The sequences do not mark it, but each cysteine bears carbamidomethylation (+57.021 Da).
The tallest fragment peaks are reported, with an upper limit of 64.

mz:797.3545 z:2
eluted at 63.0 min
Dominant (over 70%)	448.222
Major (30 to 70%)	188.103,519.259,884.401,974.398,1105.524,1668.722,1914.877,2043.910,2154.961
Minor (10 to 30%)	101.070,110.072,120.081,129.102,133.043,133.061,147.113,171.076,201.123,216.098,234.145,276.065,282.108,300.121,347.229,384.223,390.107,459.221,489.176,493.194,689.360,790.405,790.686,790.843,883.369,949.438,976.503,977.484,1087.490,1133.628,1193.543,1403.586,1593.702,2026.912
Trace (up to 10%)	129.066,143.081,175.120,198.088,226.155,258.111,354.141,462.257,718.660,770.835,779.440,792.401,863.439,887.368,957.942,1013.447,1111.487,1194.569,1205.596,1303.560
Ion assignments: 147.113 y1 +K, 448.222 y4 +PM(+15.99)G, 519.259 y5 +A, 689.360 y7 +GI, 790.405 y8 +T, 976.503 y9 +W, 1105.524 y10 +E, 276.065 b2 +DC, 390.107 b4 +GG, 489.176 b5 +V, 129.102 y1-18, 384.223 y4-64, 1593.702 precursor, 133.043 C(cam) immonium
Peptide: DCGGVEWTGIAPM(+15.99)GK
Confidence: near certain
Other candidates: none in contention
Chemical formula: C67H104N18O23S2
Intensity explained: 33%
Bonds covered: 9 of 14
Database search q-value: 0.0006
Protein match: GH27752p (Dmel\CG8813, Q9VQI4)
Species: Drosophila melanogaster
Observed mass: 1592.694 Da

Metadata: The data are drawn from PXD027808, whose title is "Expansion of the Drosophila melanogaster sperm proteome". Species of origin: Drosophila melanogaster. Experimental condition: strain: w1118; material: sperm from seminal vesicles; time: 7 days old; medium: cornmeal medium. Peptides were produced with trypsin as the protease. Instrument | Q Exactive.